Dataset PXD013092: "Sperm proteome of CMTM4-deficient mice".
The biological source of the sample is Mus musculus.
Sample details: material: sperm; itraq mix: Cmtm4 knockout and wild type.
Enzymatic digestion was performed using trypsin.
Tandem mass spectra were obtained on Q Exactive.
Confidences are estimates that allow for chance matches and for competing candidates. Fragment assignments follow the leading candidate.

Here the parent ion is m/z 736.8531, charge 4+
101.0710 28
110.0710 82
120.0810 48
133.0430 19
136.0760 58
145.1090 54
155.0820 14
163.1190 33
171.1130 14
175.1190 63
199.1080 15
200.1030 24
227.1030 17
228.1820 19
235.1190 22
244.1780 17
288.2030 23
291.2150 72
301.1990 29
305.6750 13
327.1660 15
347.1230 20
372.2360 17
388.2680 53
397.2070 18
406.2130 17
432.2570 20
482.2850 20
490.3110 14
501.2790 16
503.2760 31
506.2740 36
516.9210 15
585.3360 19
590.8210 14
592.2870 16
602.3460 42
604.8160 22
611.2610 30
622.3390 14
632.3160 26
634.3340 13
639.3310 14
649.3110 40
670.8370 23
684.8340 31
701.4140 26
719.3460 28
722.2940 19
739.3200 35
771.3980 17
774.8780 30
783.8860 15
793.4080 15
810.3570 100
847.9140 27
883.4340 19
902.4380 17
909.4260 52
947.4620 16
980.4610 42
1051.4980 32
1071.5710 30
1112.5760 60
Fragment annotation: y1+ at 175.1190 | y4+ at 611.2610 | y5+ at 739.3200 | y6+ at 810.3570 | y7+ at 909.4260 | y8+ at 980.4610 | y9+ at 1051.4980 | b3+ at 482.2850 | b4++ at 305.6750 | b6++ at 406.2130 | b8+ at 1071.5710 | b9++ at 604.8160 | b10++ at 684.8340 | b12++ at 783.8860 | b13++ at 847.9140 | b14++ at 883.4340 | b15++ at 947.4620 | y5-NH3+ at 722.2940 | b6-H2O+ at 793.4080 | b6-H2O++ at 397.2070 | b12-H2O++ at 774.8780 | internal-AV at 171.1130 | internal-PT at 199.1080 | internal-QA at 200.1030 | internal-PTQ at 327.1660 | Imm-Q at 101.0710 | Imm-H at 110.0710 | Imm-F at 120.0810 | Imm-C(cam) at 133.0430 | intact tag at 145.1090
Top candidate: (itraq4)-TVHQNSIFHC(cam)PTQAQAAVAQC(cam)FER (99%)
PTMs: an iTRAQ 4-plex tag on the N-terminus, carbamidomethylation on C10 and carbamidomethylation on C21
Formula: C123[13C]3H194N39[15N]O38S2
Monoisotopic mass: 2943.3990 Da
Share of listed intensity explained: 51%
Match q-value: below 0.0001
Taxon: Mus musculus
Order taken from the database: T1-H3, N5-S6, I7-F8, P11-T12, C21-E23